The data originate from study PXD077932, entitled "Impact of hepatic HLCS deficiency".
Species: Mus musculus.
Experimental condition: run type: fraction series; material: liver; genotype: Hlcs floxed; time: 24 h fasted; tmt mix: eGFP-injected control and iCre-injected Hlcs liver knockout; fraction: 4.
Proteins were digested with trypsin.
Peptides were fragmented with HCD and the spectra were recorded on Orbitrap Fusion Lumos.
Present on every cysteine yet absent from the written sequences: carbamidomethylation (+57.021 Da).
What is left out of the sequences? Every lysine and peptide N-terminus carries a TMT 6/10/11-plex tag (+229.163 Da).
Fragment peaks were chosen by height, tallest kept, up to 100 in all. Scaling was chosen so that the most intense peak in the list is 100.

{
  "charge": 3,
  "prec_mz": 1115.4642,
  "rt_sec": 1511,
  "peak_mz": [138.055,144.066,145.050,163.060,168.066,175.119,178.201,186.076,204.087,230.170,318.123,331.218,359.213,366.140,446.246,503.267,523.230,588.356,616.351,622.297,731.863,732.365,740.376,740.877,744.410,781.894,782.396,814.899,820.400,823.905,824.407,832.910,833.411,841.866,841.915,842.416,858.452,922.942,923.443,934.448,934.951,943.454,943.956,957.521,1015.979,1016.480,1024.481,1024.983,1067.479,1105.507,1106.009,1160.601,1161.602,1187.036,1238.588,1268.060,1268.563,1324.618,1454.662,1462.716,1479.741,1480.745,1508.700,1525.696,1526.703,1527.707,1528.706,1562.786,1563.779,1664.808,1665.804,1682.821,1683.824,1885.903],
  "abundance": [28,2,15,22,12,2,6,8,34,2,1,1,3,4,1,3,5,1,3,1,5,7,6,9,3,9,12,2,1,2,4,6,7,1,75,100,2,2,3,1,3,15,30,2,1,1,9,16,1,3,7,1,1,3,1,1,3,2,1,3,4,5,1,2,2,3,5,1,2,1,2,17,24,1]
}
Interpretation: ESGIQN(+1864.63)VSTCR (90%)
Calculated mass: 3343.3692 Da | Precursor error: +0.5 ppm | Organism: Mus musculus | Measured neutral mass: 3343.371 Da
Marked peaks: y(1) +R = 175.119, y(4) +STC = 523.230, y(5) +V = 622.297, b(1) +E = 359.213, b(2) +S = 446.246, b(3) +G = 503.267, b(4) +I = 616.351, b(5) +Q = 744.410, b(6) +N = 858.452, b(7) +V = 957.521, y(2)-NH3 = 318.123, a(1) = 331.218, a(4) = 588.356, ox HexNAc fragment = 138.055, ox HexNAc fragment = 144.066, ox HexNAc-2H2O = 168.066, ox HexNAc-H2O = 186.076, ox HexNAc = 204.087, ox HexHexNAc = 366.140, Y0++ = 740.376, Y1++ = 841.915, Y2++ = 943.454, Y3++ = 1024.481, Y4++ = 1105.507, Y0 = 1479.741, Y1 = 1682.821, Y2 = 1885.903, cleaved tag = 230.170, Y0++ isotope = 740.877, Y1++ isotope = 842.416, Y2++ isotope = 943.956, Y3++ isotope = 1024.983, Y4++ isotope = 1106.009, Y0 isotope = 1480.745, Y1 isotope = 1683.824